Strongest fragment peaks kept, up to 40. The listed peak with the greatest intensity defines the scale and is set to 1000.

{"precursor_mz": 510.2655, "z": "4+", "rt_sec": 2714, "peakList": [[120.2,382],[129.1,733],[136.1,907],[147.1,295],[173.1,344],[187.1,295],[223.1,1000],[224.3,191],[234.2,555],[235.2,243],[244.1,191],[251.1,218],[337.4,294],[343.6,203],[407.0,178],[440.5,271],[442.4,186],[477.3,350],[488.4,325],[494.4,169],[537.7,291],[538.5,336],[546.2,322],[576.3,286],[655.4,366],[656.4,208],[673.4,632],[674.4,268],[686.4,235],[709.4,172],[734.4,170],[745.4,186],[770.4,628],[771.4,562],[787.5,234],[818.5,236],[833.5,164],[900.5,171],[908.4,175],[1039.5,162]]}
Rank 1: M(ox)GVGRLDMYVLNPVKDSK, more likely than not; alternatively MGVGRLDM(ox)YVLNPVKDSK, less likely
Protein match: Microtubule-associated protein 1A (Map1a, Q9QYR6); Measured neutral mass: 2037.033 Da
Fragment annotation, taking the likeliest candidate: {"120.2": "a1", "129.1": "y1-H2O", "136.1": "Imm-Y", "147.1": "y1", "187.1": "b2-H2O", "234.2": "y2", "337.4": "y6^2+", "477.3": "y4", "576.3": "y5", "655.4": "y6-H2O", "673.4": "y6", "674.4": "y6 M+1", "745.4": "b7", "770.4": "y7-NH3", "787.5": "y7", "900.5": "y8", "1039.5": "b9"}

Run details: Biological source: Mus musculus. Experimental condition: strain: Swiss; material: brain synaptic membrane fraction; time: postnatal day 15; extract: immunoprecipitation, on-bead tryptic digest. The protein sample was treated with trypsin for digestion. Tandem mass spectra were obtained on Orbitrap Fusion Lumos by means of HCD fragmentation. Expect fragment mass errors of up to 0.5 m/z.